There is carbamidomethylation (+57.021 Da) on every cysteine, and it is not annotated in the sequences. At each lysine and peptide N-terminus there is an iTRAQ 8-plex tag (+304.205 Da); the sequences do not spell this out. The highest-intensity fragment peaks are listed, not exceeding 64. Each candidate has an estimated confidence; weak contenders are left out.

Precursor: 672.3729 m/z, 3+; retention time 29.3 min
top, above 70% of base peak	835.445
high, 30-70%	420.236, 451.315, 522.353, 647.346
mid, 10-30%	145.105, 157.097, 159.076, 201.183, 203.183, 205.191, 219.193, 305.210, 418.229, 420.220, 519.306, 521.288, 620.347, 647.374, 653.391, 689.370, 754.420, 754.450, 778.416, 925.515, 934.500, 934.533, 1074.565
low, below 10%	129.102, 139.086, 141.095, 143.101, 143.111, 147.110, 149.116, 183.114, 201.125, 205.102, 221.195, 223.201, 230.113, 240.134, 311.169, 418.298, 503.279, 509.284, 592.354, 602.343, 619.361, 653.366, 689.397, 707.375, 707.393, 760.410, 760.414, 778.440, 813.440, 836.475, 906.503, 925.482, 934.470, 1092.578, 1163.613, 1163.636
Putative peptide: DVQPSFSAEDIAK, 90%
Mods: only the fixed ones | Explained intensity: 24% | Bond coverage: 5 of 12 | From protein: DNA replication licensing factor MCM3 (MCM3, A0ABI7Y9J9) | Protein's organism: Felis catus | Measured neutral mass: 2014.097 Da
Assignments:
- y2, 522.353
- b1, 420.236
- y1, 451.315
- b3, 647.374
- b2, 519.306
- whole tag, 305.210
- b5-18, 813.440
- a3, 619.361

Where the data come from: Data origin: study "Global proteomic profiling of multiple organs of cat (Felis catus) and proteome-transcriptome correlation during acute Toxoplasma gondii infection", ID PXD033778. Derived from Felis catus. Recorded for this sample: time: 7 days post-infection. The proteins were cleaved with trypsin. Data acquired on TripleTOF 5600.